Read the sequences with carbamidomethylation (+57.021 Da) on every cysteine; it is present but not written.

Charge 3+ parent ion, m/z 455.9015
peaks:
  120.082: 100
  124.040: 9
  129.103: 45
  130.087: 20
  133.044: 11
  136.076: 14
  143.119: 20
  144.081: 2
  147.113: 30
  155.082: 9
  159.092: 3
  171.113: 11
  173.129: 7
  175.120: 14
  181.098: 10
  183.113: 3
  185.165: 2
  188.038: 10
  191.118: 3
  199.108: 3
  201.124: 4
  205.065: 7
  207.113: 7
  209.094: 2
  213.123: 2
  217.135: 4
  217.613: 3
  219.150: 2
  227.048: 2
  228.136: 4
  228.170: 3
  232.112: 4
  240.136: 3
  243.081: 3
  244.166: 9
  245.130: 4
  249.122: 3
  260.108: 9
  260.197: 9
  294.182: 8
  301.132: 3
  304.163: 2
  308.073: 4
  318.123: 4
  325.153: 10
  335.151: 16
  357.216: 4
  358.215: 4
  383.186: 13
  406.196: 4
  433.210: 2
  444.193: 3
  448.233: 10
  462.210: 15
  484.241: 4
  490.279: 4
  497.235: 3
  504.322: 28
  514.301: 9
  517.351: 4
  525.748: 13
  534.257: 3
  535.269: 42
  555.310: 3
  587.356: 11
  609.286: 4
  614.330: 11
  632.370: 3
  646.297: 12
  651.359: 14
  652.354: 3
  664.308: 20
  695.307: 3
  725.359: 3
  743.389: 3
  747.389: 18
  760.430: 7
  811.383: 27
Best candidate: VKEPTFESLCR
Posterior probability: 0.99
Close rivals: n/a
Molecular formula: C59H96N16O19S
Calculated mass: 1364.6758 Da
Error: +5.0 ppm
Explained intensity: 35%
Precursor neutral mass: 1364.683 Da
Peaks accounted for: imm F 120.08, imm C(cam) 133.04, y1 175.12, b2 228.17, y2-NH3 318.12, y2 335.15, b3 357.22, y6²⁺ 406.20, y3 448.23, y4 535.27, b5 555.31, y5-H2O 646.30, y5 664.31, y6 811.38

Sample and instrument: In terms of species, the sample is from Arabidopsis thaliana. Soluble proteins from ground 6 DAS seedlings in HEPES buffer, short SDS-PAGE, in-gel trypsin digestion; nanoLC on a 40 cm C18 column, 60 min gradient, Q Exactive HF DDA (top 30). Conditions of this sample: strain: Col-0; genotype: wild type; material: seedlings (cotyledons); treatment: lincomycin; time: 6 days after sowing; extract: soluble protein fraction. Proteins were cut into peptides with trypsin.